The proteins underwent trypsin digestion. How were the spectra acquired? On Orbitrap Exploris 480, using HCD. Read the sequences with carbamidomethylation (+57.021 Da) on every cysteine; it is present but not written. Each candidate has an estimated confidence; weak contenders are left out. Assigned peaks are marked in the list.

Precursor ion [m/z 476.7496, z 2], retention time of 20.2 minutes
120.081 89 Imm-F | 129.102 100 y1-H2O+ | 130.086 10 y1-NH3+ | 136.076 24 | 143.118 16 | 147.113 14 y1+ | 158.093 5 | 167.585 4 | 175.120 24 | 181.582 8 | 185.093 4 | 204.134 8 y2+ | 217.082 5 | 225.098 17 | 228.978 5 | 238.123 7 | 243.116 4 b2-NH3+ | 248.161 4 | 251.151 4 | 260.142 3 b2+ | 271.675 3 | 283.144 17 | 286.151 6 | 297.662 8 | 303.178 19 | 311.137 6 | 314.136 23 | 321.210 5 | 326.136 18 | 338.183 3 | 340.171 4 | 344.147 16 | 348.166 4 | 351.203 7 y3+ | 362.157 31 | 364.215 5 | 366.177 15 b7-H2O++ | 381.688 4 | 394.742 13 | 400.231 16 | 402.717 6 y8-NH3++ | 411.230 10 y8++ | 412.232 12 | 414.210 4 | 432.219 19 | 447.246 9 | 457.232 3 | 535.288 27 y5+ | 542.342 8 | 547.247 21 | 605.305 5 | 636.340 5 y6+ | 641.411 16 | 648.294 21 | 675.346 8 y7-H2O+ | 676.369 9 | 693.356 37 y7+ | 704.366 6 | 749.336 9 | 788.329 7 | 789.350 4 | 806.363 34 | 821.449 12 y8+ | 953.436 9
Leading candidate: MKGTPSFGK, 99%
Precursor error: -0.1 ppm; Matched intensity: 40%; Bonds covered: 7 of 8; Residues whose order the peaks leave open: P5-S6
Probable second peptide in the scan: HSHLFGTTDEQR, charge 3, m/z 476.56; its peaks: y1+ 175.120, b2+ 225.098, y2+ 303.178, b3+ 362.157, y3+ 432.219, y4+ 547.247, y5+ 648.294, y7+ 806.363, y8+ 953.436